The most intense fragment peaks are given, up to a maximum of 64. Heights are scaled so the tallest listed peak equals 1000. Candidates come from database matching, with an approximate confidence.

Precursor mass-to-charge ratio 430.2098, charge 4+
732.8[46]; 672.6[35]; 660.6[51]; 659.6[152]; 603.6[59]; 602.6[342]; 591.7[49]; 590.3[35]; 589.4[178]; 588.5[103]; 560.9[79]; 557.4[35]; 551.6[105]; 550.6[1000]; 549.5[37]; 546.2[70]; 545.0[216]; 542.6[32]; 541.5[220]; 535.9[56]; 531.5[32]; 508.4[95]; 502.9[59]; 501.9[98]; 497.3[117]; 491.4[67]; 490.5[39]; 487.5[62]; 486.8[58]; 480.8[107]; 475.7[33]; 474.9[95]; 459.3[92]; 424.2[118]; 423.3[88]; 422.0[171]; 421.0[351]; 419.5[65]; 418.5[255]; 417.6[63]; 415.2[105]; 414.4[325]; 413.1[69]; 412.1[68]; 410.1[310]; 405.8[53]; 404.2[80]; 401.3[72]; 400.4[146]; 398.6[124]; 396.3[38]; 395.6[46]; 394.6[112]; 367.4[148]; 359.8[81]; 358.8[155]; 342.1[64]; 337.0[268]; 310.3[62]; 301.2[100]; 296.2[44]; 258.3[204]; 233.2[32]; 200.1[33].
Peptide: M(+15.99)IETQPTDRDDRPK
Confidence: 0.85
Runners-up: anything else (0.15)
Modified residues: oxidation on M1
Chemical formula: C69H116N22O27S
Precursor mass error: -0.0 ppm
Intensity explained: 33%
Measured neutral mass: 1716.810 Da
What each peak is:
* 258.3 = y4^2+
* 367.4 = y9^3+
* 400.4 = y3 or b7-H2O^2+
* 410.1 = y10^3+
* 497.3 = y4-H2O
* 501.9 = y8^2+
* 545.0 = b9^2+
* 550.6 = y9^2+
* 602.6 = b10^2+

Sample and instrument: The biological material was derived from Selaginella moellendorffii. Sample conditions: run type: fraction series; material: green tissue; extract: native protein extract, size exclusion chromatography; fraction: SEC fraction 20. The protease here was trypsin. Data acquired on Orbitrap Fusion Lumos. Fragment tolerance: 0.5 m/z.